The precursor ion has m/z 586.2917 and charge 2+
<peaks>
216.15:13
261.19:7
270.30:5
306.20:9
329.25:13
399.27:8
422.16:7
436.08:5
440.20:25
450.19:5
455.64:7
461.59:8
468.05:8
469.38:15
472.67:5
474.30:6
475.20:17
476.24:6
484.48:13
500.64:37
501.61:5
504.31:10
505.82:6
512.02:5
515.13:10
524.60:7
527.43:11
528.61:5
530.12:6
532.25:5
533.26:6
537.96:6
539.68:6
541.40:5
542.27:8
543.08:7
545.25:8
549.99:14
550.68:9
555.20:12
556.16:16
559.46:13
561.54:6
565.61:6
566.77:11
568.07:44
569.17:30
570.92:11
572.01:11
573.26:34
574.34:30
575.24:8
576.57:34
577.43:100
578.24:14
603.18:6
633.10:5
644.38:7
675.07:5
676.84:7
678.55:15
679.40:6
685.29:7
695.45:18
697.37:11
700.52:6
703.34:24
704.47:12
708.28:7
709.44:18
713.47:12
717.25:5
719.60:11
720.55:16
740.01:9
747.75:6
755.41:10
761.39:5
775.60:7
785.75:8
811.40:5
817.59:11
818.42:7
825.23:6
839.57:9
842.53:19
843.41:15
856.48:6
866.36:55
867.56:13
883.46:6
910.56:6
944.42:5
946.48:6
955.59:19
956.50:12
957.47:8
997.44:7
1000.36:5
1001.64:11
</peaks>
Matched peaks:
475.20: y(4)
703.34: y(6)
866.36: y(7)
306.20: b(3)
469.38: b(4)
697.37: b(6)
825.23: b(7)
997.44: b(9)
329.25: y(3)-H2O
685.29: y(6)-H2O
577.43: parent-H2O^2
476.24: y(4) isotope
704.47: y(6) isotope
Possible peptides:
  TGFYDLQTAR	95%
Mods: none; Chemical formula: C52H78N14O17; Error: +1.6 ppm; Protein: leucine--tRNA ligase (KP509_37G003200, A0A8T2Q5K9); Taxon: Ceratopteris richardii

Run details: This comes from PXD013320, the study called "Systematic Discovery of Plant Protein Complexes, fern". Sample source (organism): Ceratopteris richardii. Sample conditions: run type: fraction series; material: frond extract; extract: native extract, size exclusion chromatography. The proteins underwent trypsin digestion. The experiment used Orbitrap Fusion as its mass spectrometer. MS2 resolution: low (0.5 m/z tolerance).